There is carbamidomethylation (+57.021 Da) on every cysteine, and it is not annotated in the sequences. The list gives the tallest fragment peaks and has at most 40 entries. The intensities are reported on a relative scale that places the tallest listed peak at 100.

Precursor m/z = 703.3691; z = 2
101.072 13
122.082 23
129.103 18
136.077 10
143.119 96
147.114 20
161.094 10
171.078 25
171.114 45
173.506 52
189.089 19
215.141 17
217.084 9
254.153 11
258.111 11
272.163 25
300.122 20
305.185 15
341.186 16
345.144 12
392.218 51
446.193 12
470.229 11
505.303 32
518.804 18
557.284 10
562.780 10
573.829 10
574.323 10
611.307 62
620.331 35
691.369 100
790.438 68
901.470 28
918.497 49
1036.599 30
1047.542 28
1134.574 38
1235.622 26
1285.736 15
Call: GITSEQVADISSAK
Probability: 99%
Share of listed intensity explained: 76% | Backbone bonds with an ion: 11 of 13 | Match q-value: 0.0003 | Taxon: Saccharomyces cerevisiae | Cleavage: one end was not made by the enzyme | Stretches of unproven order: G1-I2, S12-A13
Peak labels:
101.072 13 immonium Q
122.082 23 n/a
129.103 18 y1-H2O
136.077 10 n/a
143.119 96 a2
147.114 20 y1
161.094 10 TS-CO internal
171.078 25 TS-H2O internal
171.114 45 b2
173.506 52 n/a
189.089 19 TS internal
215.141 17 IT internal
217.084 9 SE internal
254.153 11 b3-H2O
258.111 11 EQ internal
272.163 25 b3
300.122 20 n/a
305.185 15 y3
341.186 16 b4-H2O
345.144 12 SEQ internal
392.218 51 y4
446.193 12 TSEQ internal
470.229 11 b5-H2O
505.303 32 y5
518.804 18 n/a
557.284 10 n/a
562.780 10 n/a
573.829 10 n/a
574.323 10 n/a
611.307 62 n/a
620.331 35 y6
691.369 100 y7
790.438 68 y8
901.470 28 y9-NH3
918.497 49 y9
1036.599 30 n/a
1047.542 28 y10
1134.574 38 y11
1235.622 26 y12
1285.736 15 n/a

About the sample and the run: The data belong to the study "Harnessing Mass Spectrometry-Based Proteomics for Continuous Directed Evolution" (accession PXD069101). Species sampled: Saccharomyces cerevisiae. Recorded for this sample: method: nano C18 LC, Orbitrap Fusion DDA, label-free. The protein sample was treated with trypsin for digestion. The fragments were produced by HCD.